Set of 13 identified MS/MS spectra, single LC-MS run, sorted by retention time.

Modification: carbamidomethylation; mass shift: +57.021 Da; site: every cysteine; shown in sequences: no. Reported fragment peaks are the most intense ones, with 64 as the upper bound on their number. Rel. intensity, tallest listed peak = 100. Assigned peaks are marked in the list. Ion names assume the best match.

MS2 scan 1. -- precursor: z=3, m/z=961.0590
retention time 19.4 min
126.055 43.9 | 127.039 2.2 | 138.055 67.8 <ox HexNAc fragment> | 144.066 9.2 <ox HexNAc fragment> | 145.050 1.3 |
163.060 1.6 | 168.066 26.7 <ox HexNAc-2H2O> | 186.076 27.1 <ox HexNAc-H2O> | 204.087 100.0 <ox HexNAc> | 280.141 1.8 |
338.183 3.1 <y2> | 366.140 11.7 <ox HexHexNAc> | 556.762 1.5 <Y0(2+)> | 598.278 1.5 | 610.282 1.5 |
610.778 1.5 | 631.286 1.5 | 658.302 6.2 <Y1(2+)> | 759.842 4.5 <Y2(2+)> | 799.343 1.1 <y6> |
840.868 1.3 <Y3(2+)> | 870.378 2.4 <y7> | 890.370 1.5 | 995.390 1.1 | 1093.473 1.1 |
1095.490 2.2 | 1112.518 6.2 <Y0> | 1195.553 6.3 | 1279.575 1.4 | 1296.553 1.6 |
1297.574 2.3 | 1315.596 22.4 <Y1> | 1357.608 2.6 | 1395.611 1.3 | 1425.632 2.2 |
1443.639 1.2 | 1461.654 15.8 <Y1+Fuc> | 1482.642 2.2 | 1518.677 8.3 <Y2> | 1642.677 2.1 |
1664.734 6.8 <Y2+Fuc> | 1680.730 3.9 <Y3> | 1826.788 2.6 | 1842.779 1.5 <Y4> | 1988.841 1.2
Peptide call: KN(HexNAc4Hex5Fuc1)ASNMEYR
Confidence: very likely, 90%
PTMs: an N-glycan of composition HexNAc4Hex5Fuc1 on N2; Monoisotopic mass: 2880.1476 Da; Matched intensity: 79%

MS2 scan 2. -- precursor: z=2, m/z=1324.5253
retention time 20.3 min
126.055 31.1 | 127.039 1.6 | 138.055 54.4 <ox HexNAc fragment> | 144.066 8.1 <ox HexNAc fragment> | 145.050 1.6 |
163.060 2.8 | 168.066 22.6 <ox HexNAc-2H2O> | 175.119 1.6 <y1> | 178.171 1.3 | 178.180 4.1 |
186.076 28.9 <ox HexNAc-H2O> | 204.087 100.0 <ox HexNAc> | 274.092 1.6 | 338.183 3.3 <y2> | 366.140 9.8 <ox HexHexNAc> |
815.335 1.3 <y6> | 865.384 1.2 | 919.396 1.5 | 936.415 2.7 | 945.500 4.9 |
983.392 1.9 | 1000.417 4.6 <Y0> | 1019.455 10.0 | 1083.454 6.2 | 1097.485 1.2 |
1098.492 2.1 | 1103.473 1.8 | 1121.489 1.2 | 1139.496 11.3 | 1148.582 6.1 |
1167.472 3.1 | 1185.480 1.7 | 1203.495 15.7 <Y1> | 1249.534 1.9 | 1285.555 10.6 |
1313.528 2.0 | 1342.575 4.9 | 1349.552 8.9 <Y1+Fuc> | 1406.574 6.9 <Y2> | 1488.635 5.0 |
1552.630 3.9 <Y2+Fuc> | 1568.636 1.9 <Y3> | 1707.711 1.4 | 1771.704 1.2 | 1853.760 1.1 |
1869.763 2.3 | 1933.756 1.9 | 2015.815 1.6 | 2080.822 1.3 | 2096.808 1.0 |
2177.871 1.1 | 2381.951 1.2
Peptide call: N(HexNAc5Hex3Fuc1)ASNM(ox)EYR
Confidence: very likely, 90%
PTMs: an N-glycan of composition HexNAc5Hex3Fuc1 on N1 and oxidation on M5; Monoisotopic mass: 2647.0212 Da; Matched intensity: 66%

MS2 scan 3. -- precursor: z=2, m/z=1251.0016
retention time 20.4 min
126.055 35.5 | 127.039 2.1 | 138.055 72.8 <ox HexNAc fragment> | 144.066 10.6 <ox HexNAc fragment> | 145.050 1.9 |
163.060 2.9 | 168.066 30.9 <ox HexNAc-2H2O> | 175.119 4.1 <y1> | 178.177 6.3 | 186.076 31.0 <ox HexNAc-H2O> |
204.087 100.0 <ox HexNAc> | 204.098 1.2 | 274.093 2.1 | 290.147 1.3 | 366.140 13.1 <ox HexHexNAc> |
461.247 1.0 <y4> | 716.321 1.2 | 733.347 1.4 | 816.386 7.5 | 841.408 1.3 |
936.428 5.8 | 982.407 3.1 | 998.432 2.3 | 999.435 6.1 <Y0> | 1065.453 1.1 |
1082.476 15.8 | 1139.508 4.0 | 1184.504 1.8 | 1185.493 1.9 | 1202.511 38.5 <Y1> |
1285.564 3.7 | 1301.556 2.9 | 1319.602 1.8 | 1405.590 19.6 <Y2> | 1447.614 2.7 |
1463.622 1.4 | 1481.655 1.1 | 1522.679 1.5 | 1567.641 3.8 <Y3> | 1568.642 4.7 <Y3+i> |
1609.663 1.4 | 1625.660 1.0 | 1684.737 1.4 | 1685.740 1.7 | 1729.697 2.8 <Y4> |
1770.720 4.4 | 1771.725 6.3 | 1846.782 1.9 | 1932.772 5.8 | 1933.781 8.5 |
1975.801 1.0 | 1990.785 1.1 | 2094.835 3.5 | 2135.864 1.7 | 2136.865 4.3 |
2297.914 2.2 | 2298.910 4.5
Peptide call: YN(HexNAc5Hex3)CTATNR
Confidence: very likely, 90%
PTMs: an N-glycan of composition HexNAc5Hex3 on N2; Monoisotopic mass: 2499.9793 Da; Matched intensity: 67%

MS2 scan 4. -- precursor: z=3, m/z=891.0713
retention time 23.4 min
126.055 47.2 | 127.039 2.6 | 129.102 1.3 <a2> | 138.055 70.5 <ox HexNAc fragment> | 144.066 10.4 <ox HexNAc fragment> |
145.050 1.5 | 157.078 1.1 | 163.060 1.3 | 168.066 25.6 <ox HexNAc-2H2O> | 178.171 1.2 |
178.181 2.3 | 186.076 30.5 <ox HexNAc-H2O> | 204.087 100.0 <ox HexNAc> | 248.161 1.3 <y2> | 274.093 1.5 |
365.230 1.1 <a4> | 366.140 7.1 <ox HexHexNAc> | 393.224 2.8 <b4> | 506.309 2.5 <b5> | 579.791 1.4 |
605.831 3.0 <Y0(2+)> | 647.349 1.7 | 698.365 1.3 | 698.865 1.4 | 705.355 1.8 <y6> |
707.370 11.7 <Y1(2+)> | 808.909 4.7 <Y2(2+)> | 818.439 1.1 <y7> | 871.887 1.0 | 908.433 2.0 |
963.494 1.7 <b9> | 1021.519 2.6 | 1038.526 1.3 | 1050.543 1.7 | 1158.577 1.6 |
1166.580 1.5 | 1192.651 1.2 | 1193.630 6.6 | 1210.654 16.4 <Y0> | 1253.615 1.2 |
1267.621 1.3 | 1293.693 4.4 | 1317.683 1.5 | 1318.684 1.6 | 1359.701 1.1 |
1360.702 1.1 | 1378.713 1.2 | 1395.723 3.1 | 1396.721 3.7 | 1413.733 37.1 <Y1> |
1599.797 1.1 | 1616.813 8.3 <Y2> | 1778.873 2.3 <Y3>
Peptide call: VGVHIN(HexNAc4Hex4)NTQTK
Confidence: very likely, 90%
PTMs: an N-glycan of composition HexNAc4Hex4 on N6; Monoisotopic mass: 2670.1754 Da; Matched intensity: 76%

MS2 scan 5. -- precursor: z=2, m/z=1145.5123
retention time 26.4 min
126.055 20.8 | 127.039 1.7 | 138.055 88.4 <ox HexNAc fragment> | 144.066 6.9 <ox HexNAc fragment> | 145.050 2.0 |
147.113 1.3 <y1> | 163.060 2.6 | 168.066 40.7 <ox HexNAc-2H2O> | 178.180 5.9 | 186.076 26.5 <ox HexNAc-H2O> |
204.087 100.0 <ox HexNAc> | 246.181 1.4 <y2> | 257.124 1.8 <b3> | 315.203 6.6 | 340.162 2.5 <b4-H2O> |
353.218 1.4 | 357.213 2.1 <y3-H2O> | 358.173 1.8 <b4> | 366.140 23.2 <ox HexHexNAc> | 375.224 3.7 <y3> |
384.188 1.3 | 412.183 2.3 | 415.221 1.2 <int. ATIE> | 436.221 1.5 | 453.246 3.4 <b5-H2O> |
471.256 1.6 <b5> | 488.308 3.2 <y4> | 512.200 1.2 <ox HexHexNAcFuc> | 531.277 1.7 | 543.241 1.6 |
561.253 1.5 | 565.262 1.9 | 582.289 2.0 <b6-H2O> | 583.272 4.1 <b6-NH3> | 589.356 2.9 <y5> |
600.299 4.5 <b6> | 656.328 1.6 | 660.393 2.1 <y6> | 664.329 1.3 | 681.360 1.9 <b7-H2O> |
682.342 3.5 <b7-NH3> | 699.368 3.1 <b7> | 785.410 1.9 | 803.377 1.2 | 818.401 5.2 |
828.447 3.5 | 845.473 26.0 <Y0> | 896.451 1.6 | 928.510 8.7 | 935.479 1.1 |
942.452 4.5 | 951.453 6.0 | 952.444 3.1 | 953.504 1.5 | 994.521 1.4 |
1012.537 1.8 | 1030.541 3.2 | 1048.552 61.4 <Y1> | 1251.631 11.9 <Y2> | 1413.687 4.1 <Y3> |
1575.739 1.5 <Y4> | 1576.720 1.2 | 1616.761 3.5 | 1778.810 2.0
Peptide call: AN(HexNAc4Hex3Fuc1)ATIEVK
Confidence: very likely, 90%
PTMs: an N-glycan of composition HexNAc4Hex3Fuc1 on N2; Monoisotopic mass: 2288.9993 Da; Matched intensity: 80%

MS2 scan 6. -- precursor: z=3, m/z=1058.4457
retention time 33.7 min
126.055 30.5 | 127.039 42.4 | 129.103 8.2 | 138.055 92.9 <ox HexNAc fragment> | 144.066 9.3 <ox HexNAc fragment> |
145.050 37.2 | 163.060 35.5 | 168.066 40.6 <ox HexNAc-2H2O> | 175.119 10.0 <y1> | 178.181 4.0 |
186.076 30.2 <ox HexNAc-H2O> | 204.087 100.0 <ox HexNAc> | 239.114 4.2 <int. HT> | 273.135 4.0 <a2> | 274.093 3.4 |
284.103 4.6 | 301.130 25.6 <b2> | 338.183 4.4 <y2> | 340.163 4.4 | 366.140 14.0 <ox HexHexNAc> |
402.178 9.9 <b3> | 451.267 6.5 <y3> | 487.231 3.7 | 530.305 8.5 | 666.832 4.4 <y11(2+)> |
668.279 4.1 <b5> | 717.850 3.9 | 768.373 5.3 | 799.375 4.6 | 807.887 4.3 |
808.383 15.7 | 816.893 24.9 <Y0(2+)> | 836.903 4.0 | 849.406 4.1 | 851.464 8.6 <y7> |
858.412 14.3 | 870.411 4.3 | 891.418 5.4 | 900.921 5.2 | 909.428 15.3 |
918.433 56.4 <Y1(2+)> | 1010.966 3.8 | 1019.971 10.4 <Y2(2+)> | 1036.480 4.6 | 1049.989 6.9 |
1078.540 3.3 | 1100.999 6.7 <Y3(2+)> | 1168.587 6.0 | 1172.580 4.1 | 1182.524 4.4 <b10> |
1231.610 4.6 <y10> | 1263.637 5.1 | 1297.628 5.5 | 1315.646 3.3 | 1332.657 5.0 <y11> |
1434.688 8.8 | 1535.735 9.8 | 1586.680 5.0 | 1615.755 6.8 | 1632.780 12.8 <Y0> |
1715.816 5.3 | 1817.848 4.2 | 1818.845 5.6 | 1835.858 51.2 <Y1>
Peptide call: YHTHEN(HexNAc2Hex7)GTLEIYR
Confidence: very likely, 90%
PTMs: an N-glycan of composition HexNAc2Hex7 on N6; Monoisotopic mass: 3172.2977 Da; Matched intensity: 60%

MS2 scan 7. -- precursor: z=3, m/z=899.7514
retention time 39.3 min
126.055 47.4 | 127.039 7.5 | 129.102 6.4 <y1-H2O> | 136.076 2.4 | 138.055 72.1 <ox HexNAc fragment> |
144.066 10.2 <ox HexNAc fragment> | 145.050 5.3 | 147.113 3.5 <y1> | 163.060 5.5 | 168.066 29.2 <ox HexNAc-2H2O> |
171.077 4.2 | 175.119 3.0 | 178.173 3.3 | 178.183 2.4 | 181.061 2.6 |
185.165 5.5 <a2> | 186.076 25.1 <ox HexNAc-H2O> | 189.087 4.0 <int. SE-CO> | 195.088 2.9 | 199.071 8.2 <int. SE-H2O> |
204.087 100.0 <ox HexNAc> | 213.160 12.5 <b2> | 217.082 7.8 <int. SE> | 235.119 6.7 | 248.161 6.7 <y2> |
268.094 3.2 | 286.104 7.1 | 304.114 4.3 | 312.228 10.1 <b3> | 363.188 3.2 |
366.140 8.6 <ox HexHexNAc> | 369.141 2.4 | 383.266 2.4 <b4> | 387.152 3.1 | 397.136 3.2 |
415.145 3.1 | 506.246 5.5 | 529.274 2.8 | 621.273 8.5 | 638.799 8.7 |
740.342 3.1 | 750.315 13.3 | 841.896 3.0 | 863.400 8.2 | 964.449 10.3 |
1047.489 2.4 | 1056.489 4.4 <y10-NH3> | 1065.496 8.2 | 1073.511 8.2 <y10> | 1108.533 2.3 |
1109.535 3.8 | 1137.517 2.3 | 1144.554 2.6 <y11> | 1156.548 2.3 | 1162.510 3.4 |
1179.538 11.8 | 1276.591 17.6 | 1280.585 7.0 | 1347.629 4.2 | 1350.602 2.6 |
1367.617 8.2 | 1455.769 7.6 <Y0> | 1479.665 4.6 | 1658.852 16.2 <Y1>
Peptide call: VLVAPPSEEANTTK with an N-glycan of about 1241 Da, composition not settled
Confidence: very likely, 90%

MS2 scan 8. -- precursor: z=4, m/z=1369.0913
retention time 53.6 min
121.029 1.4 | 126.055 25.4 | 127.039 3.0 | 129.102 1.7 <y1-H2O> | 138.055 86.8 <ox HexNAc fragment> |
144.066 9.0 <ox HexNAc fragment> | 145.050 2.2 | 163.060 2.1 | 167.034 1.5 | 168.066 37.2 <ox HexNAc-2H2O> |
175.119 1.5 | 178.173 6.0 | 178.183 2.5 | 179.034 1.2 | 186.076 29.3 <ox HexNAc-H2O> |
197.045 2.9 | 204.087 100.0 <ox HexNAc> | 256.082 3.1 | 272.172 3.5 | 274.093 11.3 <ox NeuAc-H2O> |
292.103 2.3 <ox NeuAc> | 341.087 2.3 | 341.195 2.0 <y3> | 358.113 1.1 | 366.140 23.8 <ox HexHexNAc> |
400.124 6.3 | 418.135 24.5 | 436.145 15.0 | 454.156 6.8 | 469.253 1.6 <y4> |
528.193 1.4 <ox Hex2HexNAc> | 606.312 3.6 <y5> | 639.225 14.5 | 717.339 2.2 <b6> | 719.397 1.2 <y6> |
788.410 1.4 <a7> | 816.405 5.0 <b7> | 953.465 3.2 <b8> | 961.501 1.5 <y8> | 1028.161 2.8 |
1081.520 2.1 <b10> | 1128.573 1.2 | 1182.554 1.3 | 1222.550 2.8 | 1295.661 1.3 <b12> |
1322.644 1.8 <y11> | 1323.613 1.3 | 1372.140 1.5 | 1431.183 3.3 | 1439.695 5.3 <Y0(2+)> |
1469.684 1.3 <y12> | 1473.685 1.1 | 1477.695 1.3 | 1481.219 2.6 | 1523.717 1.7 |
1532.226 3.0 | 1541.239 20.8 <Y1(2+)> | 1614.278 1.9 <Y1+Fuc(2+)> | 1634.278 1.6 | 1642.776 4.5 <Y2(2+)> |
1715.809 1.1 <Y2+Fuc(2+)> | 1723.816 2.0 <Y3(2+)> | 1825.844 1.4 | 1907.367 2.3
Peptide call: VFFGEHVHGATIN(HexNAc6Hex4Fuc1NeuAc2)FTMENQIHQHGK
Confidence: very likely, 90%
PTMs: an N-glycan of composition HexNAc6Hex4Fuc1NeuAc2 on N13; Monoisotopic mass: 5472.3132 Da; Matched intensity: 70%

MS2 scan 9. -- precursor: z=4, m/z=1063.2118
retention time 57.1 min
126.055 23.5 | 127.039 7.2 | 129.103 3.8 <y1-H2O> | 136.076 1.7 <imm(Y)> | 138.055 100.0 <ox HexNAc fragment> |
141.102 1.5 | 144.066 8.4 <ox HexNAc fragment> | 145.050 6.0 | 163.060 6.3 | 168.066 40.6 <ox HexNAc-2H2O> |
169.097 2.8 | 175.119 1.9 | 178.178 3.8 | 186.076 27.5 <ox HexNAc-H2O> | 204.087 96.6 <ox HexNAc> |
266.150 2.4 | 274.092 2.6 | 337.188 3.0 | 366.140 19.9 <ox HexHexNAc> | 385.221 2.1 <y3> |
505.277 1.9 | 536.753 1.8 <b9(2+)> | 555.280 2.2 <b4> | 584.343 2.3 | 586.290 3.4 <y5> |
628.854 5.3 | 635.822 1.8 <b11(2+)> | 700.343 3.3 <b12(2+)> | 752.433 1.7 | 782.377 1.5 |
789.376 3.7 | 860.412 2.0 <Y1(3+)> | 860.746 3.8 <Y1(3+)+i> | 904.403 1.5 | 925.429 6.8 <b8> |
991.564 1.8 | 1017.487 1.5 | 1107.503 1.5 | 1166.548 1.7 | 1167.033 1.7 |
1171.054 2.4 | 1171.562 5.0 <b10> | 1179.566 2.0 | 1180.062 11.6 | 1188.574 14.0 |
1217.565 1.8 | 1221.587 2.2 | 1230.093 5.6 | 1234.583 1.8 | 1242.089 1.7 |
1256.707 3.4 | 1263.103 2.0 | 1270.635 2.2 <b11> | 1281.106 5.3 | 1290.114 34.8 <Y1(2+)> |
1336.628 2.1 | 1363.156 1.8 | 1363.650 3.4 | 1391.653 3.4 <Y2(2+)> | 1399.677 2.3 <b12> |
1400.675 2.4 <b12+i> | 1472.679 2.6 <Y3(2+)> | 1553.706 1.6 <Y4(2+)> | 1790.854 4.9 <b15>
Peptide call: HNFRPGTDFVVEYIDSNHTK plus an N-glycan near 1874 Da; its composition is open
Confidence: very likely, 90%

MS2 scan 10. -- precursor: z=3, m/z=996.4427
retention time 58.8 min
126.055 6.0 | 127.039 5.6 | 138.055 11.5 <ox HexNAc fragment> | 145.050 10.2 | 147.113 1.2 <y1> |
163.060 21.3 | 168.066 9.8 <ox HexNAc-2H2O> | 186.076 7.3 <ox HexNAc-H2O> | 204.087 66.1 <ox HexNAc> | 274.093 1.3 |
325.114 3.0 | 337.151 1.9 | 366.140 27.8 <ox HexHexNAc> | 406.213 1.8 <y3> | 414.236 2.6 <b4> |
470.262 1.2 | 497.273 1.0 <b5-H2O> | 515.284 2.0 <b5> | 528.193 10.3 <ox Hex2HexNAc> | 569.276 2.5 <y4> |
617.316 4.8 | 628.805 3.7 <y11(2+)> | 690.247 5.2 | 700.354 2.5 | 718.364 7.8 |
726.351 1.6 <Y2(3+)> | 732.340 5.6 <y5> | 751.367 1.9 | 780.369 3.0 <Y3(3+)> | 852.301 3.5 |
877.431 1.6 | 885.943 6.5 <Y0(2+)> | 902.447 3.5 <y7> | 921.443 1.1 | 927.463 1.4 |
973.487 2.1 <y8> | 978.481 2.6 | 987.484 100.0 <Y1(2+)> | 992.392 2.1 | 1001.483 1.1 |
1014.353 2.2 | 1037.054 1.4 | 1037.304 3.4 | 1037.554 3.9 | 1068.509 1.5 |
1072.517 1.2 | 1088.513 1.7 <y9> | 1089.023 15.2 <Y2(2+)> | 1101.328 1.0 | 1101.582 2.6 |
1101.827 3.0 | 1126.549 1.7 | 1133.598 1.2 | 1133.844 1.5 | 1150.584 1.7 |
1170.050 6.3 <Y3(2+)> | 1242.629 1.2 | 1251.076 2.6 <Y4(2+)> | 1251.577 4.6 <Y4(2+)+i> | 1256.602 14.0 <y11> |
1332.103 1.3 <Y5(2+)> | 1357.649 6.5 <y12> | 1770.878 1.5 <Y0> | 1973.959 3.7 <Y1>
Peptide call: ISN(HexNAc2Hex5)VTPADAGIYYCVK
Confidence: very likely, 90%
PTMs: an N-glycan of composition HexNAc2Hex5 on N3; Monoisotopic mass: 2986.2887 Da; Matched intensity: 74%

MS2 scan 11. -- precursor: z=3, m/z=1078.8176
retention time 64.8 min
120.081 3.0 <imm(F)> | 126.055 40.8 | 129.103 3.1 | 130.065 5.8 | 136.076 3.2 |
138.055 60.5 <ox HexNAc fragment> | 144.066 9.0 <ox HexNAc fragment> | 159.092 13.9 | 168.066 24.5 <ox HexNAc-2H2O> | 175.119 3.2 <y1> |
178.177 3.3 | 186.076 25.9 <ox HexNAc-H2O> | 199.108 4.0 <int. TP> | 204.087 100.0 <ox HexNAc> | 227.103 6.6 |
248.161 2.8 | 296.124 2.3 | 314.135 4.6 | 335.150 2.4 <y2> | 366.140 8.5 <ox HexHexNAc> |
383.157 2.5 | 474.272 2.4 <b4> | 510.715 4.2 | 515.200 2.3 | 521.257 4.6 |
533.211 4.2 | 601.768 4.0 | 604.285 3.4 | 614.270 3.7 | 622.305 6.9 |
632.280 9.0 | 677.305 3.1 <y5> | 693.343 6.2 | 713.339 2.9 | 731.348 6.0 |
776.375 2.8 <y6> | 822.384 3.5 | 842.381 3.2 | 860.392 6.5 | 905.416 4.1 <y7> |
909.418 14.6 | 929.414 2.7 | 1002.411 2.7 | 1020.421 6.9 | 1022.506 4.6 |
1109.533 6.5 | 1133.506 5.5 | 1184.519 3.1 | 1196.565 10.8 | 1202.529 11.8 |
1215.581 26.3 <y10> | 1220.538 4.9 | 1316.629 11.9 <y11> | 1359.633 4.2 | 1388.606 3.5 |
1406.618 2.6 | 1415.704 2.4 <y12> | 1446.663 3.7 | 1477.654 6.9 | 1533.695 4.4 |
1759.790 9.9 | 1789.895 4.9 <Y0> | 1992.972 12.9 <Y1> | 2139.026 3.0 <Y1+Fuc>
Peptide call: FLN(HexNAc4Hex3Fuc1)VTPNVEVNVECR
Confidence: very likely, 90%
PTMs: an N-glycan of composition HexNAc4Hex3Fuc1 on N3; Monoisotopic mass: 3233.4167 Da; Matched intensity: 54%

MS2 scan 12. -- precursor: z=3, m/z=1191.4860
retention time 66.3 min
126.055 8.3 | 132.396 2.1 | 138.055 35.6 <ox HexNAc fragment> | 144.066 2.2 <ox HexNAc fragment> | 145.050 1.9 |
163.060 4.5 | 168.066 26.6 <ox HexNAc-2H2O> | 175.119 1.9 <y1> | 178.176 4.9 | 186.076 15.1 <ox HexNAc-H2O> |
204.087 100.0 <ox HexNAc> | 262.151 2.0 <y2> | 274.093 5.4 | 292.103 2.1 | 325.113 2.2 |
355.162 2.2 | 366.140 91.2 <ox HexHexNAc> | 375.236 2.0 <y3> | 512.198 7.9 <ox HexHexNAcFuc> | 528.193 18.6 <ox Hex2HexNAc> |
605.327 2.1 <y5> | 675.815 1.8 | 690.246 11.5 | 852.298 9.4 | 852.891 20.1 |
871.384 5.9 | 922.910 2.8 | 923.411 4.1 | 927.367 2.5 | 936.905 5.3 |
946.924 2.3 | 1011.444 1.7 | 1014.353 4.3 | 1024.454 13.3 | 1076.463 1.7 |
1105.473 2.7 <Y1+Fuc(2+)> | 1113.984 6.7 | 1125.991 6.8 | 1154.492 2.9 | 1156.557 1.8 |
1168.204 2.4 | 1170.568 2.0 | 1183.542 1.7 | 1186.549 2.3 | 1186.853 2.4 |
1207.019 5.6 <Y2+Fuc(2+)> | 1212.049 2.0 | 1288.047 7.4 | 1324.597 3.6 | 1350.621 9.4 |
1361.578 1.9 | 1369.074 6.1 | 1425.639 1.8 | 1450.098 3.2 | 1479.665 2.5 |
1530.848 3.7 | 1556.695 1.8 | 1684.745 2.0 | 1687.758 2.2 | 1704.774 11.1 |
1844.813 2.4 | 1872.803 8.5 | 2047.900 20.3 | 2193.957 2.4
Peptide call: DAM(ox)VGNYTCEVTELSR with an N-glycan of about 1712 Da, composition not settled
Confidence: very likely, 90%

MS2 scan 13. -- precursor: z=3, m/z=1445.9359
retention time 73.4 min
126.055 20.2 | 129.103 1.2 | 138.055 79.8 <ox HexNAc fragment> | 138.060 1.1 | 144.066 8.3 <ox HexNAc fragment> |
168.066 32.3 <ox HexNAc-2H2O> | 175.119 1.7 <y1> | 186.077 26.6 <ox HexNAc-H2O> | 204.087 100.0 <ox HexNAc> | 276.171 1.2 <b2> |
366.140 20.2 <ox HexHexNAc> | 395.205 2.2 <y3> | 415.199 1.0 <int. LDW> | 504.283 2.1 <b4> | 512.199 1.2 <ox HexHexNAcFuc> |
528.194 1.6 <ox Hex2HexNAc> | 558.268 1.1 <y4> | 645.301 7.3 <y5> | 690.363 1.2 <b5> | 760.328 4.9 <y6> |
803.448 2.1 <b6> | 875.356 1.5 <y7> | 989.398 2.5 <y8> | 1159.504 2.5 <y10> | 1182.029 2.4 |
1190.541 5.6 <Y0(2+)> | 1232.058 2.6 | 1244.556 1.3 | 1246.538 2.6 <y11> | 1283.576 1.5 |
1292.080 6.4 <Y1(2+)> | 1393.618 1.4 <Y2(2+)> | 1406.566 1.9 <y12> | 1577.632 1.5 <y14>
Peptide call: FKLDWLGNCSGLNDDSYGYR carrying about 1956 Da of N-glycan of unsettled composition
Confidence: very likely, 90%

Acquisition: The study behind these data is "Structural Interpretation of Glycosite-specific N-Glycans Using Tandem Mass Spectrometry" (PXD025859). Sample details: organism: Mus musculus; material: brain; treatment: untreated; extract: MAX glycopeptide enrichment. Peptides were produced with trypsin as the protease. MS/MS on Orbitrap Fusion Lumos, fragmentation by HCD.